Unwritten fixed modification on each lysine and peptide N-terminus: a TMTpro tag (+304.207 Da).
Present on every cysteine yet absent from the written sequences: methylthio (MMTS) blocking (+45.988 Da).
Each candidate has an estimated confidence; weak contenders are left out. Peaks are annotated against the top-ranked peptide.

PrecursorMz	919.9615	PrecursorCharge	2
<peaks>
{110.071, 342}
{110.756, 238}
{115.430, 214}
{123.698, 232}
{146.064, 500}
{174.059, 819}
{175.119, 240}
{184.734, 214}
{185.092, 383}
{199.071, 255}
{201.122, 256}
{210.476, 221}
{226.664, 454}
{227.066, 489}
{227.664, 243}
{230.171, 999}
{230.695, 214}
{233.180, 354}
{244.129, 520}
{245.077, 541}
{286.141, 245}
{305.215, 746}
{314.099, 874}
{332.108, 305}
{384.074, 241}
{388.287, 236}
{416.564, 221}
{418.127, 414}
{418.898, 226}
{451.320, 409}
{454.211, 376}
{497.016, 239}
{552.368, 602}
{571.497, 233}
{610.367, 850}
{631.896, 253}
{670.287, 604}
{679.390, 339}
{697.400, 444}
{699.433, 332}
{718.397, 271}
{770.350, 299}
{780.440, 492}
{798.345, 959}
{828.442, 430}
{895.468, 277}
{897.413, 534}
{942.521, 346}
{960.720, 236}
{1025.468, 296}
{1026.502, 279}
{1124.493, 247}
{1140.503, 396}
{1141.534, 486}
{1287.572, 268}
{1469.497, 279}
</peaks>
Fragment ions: 305.215 -> whole tag | 451.320 -> y1 | 454.211 -> b1 | 552.368 -> y2 | 670.287 -> b3 | 699.433 -> y3 | 770.350 -> a4 | 798.345 -> b4 | 897.413 -> b5 | 942.521 -> y5 | 1025.468 -> b6 | 1140.503 -> b7 | 1287.572 -> b8
Candidate: CSEQVQDFTK
Confidence: 99%
Modifications: only the fixed ones
Precursor mass error: -6.3 ppm
Bond coverage: 8 of 9
From protein: COX assembly mitochondrial protein homolog (CMC1, Q7Z7K0)
Location: 31-40
Organism: Homo sapiens
Measured neutral mass: 1837.908 Da
Residues the ladder does not order: S2-E3

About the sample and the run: The sample comes from Homo sapiens. Sample details: strain: LNCaP; material: nuclear lysate. The enzyme used for digestion was trypsin. Mass spectrometer: Orbitrap Exploris 480. Fragmentation method: HCD.